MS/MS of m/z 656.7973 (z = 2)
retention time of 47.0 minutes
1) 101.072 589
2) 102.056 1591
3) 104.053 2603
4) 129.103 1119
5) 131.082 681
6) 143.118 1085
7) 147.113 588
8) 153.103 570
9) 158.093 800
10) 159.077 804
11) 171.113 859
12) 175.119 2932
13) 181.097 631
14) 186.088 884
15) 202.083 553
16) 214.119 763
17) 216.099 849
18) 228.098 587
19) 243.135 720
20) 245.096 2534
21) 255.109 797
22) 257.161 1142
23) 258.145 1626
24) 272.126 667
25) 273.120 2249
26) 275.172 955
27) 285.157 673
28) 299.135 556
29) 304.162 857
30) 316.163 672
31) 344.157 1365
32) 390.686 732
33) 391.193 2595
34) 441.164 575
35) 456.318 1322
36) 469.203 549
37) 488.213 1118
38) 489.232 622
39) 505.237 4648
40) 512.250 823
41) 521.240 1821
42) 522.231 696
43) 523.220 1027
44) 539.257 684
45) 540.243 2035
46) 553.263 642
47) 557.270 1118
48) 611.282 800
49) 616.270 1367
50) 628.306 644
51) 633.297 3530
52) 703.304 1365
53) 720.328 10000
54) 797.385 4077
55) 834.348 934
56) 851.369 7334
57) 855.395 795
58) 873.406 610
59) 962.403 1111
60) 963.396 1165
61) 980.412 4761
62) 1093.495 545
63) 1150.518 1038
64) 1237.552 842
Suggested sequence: VGDPM[Oxidation]PFYDQK - 99%
Calculated monoisotopic mass: 1311.5805 Da
Mass error: -0.4 ppm
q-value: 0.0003
Taxon: Segatella baroniae
Precursor neutral mass: 1311.580 Da
Residues whose order the peaks leave open: V1-D3, P4-M5, P6-F7, Y8-D9
Annotation: Q immonium at 101.07, M immonium at 104.05, a2 at 129.10, y1 at 147.11, y2-H2O at 257.16, y2-NH3 at 258.15, b3 at 272.13, y2 at 275.17, y6-NH3^2 at 390.69, y8^2 at 521.24, y4 at 553.26, y6 at 797.39
Another precursor seems to contribute: ASNAGGVATSGLEMSQNSER (3+, m/z 655.97): b2 at 159.08, y1 at 175.12, b3 at 273.12, y2 at 304.16, b4 at 344.16, y3 at 391.19, y4 at 505.24, b7 at 557.27, b8 at 628.31, y5 at 633.30, y6 at 720.33, y7 at 851.37, b11 at 873.41, y8 at 980.41, y9 at 1093.50, y10 at 1150.52, y11 at 1237.55

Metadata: Sample source (organism): Segatella baroniae B14. Enzyme used for proteolysis: trypsin. Acquisition details: instrument Q Exactive HF, fragmentation HCD.